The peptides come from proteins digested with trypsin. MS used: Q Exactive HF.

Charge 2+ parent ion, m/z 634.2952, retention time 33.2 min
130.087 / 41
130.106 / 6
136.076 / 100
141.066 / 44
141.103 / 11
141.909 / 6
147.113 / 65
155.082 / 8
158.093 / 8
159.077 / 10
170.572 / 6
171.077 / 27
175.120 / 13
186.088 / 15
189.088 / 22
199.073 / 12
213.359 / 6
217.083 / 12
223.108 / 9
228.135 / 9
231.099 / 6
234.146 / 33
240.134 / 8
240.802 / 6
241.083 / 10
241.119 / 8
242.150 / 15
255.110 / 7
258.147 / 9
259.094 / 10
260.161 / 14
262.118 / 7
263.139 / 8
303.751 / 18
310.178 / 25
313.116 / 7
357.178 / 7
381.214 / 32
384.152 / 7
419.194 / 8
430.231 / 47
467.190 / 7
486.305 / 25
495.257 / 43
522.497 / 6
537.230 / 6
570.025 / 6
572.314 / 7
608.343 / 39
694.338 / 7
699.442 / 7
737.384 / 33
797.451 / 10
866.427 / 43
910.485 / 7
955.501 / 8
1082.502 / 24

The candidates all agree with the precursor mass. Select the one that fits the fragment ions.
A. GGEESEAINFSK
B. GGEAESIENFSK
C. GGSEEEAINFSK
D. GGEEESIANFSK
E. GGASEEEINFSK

E - GGASEEEINFSK.

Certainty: 0.99
Annotated peaks:
147.113,y1
234.146,y2
381.214,y3
495.257,y4
608.343,y5
737.384,y6
866.427,y7
1082.502,y9
186.088,b3
130.087,y1-NH3
255.110,b4-H2O
384.152,b5-H2O
158.093,a3
357.178,int. EIN